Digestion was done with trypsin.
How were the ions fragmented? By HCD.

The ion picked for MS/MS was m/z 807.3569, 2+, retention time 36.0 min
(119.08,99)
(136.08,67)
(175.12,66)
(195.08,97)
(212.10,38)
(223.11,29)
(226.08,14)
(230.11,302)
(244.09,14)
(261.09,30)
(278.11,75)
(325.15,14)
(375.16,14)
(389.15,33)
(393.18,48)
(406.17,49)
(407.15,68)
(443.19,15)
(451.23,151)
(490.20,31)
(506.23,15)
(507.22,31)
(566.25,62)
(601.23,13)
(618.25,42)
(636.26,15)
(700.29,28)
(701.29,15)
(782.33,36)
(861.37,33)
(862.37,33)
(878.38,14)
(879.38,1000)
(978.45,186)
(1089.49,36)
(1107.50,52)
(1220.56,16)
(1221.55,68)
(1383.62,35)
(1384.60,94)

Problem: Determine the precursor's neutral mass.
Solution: Neutral mass = 2 × (m/z − 1.00728) = 1612.699 Da.

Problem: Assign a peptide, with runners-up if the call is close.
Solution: TQYNQ[+0.9840]VPSEDFER, 99%

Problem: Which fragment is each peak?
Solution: 136.08: Imm-Y; 175.12: y1; 212.10: b2-H2O; 230.11: b2; 244.09: NQ[+0.9840] internal; 278.11: YN internal; 375.16: b3-H2O; 393.18: b3; 406.17: QYN internal; 407.15: YNQ[+0.9840] internal; 451.23: y3; 490.20: b4-NH3; 506.23: YNQ[+0.9840]V internal; 507.22: b4; 566.25: y4; 618.25: b5-H2O; 636.26: b5; 782.33: y6; 861.37: y7-H2O; 862.37: y7-H2O iso1; 879.38: y7; 978.45: y8; 1089.49: y9-H2O; 1107.50: y9; 1384.60: y11

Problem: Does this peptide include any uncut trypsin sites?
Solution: No site was missed.